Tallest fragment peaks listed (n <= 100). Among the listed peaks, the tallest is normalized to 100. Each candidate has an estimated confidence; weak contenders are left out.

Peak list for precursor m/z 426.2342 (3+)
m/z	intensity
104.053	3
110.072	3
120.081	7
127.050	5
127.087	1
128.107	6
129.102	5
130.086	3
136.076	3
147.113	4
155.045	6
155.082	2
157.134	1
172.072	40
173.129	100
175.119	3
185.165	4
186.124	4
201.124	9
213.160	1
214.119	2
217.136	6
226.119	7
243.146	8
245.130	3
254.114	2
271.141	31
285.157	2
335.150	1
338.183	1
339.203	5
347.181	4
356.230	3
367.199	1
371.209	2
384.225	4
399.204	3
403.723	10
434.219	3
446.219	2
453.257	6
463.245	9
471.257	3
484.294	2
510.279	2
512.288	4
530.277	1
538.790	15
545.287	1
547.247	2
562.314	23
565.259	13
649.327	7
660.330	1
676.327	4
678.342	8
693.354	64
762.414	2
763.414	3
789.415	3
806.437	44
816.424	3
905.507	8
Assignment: SLGNVIMVC(cam)RK
Assignment confidence: secure, 99%
Modifications: carbamidomethylation on C9 | Explained intensity: 78% | Protein: Complement factor H (CFH, P08603) | Precursor neutral mass: 1275.681 Da
Marked peaks:
mz,ion
104.053,imm. M
129.102,y1-H2O+
130.086,y1-NH3+
147.113,y1+
172.072,GN internal
173.129,a2+
185.165,VI-CO internal
186.124,NV-CO internal
201.124,b2+
213.160,VI internal
214.119,NV internal
217.136,IM-CO internal
245.130,IM internal
271.141,GNV internal
285.157,LGN internal
347.181,y5++
384.225,LGNV internal
403.723,y6++
446.219,y3-NH3+
453.257,y7++
463.245,y3+
471.257,b5+
510.279,y8++
530.277,y9-NH3++
538.790,y9++
545.287,y4-NH3+
547.247,MVC(cam)R internal
562.314,y4+
676.327,y5-NH3+
693.354,y5+
789.415,y6-NH3+
806.437,y6+
905.507,y7+

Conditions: Species: Homo sapiens. Conditions of this sample: material: stimulated saliva; extract: LysC and trypsin digest; method: nano-LC C18 reversed phase, Q Exactive HF, top12 DDA HCD. Protease for the digest: trypsin. Fragmentation was carried out by HCD.